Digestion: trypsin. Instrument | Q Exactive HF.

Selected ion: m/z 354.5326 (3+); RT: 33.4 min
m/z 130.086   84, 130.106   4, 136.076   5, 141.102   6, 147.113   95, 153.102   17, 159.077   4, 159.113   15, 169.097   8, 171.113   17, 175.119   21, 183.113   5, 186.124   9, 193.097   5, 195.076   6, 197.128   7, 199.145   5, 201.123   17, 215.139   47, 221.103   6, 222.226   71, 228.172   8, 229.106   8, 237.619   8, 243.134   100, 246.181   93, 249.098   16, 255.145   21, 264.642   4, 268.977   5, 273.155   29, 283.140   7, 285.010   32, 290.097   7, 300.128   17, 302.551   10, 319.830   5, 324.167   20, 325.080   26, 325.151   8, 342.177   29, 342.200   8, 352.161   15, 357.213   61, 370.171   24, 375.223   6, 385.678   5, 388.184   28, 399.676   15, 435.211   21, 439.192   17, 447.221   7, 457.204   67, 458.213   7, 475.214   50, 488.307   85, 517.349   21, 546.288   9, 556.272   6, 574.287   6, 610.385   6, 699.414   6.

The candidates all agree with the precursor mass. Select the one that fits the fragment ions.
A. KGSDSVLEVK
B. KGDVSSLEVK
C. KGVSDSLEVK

The answer is A. For the b and y ions, the match counts are 9 for A, 6 for B and 6 for C.

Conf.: 99%
Peak assignments: y1-17 at 130.086; y1 at 147.113; b2-17 at 169.097; b2 at 186.124; LE-28 internal at 215.139; y2-18 at 228.172; b5-18(2+) at 229.106; LE internal at 243.134; y2 at 246.181; b3-18 at 255.145; b3 at 273.155; SDS internal at 290.097; VLE internal at 342.200; y3-18 at 357.213; b4-18 at 370.171; y3 at 375.223; b4 at 388.184; a5 at 447.221; b5-18 at 457.204; b5 at 475.214; y4 at 488.307; a6 at 546.288; b6-18 at 556.272; b6 at 574.287